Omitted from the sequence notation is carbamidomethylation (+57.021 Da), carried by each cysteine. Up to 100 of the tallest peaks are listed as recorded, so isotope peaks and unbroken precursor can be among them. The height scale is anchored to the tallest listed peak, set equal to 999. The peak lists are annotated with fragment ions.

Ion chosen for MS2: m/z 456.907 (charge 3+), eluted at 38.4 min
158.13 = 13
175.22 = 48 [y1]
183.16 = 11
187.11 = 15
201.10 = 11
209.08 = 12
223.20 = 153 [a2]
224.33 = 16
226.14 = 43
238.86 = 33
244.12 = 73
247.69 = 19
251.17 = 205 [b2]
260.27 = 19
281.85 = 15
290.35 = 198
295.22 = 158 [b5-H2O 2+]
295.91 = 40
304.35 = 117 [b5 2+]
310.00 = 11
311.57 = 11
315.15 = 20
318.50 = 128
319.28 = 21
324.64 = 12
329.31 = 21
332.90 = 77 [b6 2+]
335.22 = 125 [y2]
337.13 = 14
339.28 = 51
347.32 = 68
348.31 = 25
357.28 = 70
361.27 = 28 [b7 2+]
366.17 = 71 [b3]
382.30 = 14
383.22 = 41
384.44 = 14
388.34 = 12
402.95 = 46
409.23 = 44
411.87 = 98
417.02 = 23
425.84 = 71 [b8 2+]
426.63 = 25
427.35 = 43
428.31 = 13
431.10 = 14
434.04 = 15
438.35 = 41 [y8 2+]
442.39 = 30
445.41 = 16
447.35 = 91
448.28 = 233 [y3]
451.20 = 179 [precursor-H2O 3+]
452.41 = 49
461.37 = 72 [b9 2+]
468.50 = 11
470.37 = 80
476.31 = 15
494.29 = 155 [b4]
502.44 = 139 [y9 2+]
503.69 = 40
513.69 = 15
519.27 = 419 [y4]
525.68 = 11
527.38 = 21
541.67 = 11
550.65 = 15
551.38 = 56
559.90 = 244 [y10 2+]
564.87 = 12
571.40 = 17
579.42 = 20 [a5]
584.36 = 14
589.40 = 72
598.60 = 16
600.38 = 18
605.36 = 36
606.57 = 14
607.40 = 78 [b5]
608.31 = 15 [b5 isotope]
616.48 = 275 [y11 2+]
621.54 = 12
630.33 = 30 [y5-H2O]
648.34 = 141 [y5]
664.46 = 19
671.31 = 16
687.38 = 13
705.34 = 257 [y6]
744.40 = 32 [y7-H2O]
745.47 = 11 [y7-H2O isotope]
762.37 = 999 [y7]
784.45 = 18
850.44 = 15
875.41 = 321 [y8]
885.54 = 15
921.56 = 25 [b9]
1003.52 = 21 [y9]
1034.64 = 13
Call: HLDKLGGEALCR
P(correct): 0.99
Explained intensity: 69%
Species: Pogona vitticeps
Termini: one end was not made by the enzyme
Residues the ladder does not order: none

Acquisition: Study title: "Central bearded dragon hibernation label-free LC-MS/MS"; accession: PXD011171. The sample was prepared from Pogona vitticeps. Protease used: trypsin. Acquired on Orbitrap Fusion Lumos. MS2 resolution: low (0.5 m/z tolerance).